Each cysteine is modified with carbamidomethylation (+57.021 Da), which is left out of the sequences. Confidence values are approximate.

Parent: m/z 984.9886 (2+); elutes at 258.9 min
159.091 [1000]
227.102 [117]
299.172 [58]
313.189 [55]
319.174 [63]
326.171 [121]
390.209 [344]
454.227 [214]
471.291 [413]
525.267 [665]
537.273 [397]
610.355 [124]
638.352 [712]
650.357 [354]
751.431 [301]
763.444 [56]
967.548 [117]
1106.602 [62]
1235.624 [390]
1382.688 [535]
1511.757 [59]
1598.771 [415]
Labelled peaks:
319.174 y3
390.209 y4
537.273 y5
650.357 y6
763.444 y7
1106.602 y10
1235.624 y11
1382.688 y12
1511.757 y13
1598.771 y14
159.091 imm. W
Proposed peptides:
* LAWSEFEDDLLLFASGR | confident, 99%
Elemental formula: C91H133N21O28 | Mass error: -0.1 ppm | Matched intensity: 56% | Bonds covered: 10 of 16 | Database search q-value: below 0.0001 | From protein: JmjC domain-containing protein (PP_4017, Q88FR6) | Order not shown by the fragments: L1-W3, D8-L10, S15-R17

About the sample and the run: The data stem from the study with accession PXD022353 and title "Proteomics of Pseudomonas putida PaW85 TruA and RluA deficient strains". The sample is from Pseudomonas putida KT2440. The sample: strain: PaW85 (KT2440 isogenic); material: whole cells; genotype: wild type; medium: M9 glucose + casamino acids; time: mid-log phase. Enzyme: trypsin. The mass spectrometer was LTQ Orbitrap XL.